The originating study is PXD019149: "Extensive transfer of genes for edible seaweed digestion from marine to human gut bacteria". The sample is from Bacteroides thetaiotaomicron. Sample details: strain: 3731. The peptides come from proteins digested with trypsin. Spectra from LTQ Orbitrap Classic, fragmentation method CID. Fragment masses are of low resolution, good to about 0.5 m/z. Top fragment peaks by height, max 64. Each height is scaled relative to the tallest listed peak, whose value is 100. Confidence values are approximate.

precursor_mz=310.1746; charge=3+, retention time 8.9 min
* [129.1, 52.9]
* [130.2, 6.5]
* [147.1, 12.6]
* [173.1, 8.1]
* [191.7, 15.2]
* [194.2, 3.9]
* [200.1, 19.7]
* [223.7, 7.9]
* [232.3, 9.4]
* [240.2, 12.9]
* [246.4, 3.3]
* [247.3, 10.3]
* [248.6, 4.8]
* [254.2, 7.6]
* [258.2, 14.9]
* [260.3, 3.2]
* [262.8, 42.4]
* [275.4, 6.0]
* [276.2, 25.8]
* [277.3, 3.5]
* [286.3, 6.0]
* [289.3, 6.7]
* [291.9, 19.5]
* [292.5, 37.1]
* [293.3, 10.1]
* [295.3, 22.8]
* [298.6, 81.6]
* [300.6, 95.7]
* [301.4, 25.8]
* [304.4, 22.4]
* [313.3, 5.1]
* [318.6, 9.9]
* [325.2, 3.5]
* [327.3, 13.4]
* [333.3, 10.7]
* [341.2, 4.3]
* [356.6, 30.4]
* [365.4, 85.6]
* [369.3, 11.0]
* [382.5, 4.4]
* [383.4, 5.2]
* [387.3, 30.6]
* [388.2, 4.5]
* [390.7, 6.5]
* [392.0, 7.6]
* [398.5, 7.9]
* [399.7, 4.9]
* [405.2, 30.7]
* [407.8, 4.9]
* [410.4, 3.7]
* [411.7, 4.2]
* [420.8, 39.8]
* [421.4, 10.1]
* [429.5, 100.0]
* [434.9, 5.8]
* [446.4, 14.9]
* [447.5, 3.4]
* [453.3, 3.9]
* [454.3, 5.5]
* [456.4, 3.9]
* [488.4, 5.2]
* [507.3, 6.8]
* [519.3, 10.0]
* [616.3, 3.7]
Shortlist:
1) AKLPNEEK [99%]
Molecular formula: C40H69N11O14
Calculated mass: 927.5025 Da
Mass error: -0.6 ppm
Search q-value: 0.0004
Source protein: Small ribosomal subunit protein uS7 (rpsG, Q8A473)
Location: 51-58
Measured neutral mass: 927.502 Da
Order not fixed by the main ion series: none
Fragment assignments:
y7 2+: 429.5
y6 2+: 365.4
y1-H2O: 129.1
b5 2+: 262.8
y3: 405.2
y2: 276.2
b3-H2O: 295.3
prec-H2O 3+: 304.4
b2: 200.1
y2-H2O: 258.2
b6 2+: 327.3
y1: 147.1
y4: 519.3
b3: 313.3
b4: 410.4
y5: 616.3
y4 2+: 260.3